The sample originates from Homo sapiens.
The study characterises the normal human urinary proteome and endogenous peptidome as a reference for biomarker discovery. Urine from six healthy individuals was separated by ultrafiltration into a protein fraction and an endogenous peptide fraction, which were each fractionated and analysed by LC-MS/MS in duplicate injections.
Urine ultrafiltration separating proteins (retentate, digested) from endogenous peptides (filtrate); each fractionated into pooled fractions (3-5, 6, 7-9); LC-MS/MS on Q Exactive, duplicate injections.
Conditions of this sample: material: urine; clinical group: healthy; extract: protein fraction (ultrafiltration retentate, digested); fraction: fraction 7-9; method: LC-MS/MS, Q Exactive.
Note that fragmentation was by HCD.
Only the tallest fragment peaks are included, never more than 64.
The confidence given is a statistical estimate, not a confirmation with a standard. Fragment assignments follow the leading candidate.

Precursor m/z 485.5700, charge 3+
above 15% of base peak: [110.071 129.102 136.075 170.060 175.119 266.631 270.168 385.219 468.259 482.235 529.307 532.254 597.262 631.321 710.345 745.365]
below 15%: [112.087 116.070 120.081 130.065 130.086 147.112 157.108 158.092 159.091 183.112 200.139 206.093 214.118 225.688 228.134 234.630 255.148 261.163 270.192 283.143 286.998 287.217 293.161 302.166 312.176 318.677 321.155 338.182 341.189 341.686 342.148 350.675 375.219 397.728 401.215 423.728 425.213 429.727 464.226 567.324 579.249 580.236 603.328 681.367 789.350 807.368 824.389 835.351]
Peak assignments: {"175.119": "y1 +R", "338.182": "y2 +Y", "425.213": "y3 +S", "482.235": "y4 +G", "597.262": "y5 +D", "710.345": "y6 +L", "824.389": "y7 +N", "270.192": "b2 +RI", "385.219": "b3 +D", "532.254": "b4 +M(ox)", "266.631": "b4(2+)", "631.321": "b5 +V", "745.365": "b6 +N", "429.727": "b7(2+) +L", "157.108": "y1-H2O", "158.092": "y1-NH3", "321.155": "y2-NH3", "464.226": "y4-H2O", "579.249": "y5-H2O", "580.236": "y5-NH3", "807.368": "y7-NH3", "468.259": "b4-CH4SO", "567.324": "b5-CH4SO", "681.367": "b6-CH4SO", "603.328": "a5", "200.139": "int(NL-CO)", "214.118": "int(VN)", "228.134": "int(NL)", "112.087": "imm. R-NH3", "136.075": "imm. Y"}
Candidate: RIDM(ox)VNLDGSYR, 90%
Modified residues: oxidation on M4 | Calculated mass: 1453.6984 Da | Matched intensity: 68% | Cleavages seen: 10 of 11 | Protein match: Low-density lipoprotein receptor-related protein 2 (LRP2, P98164)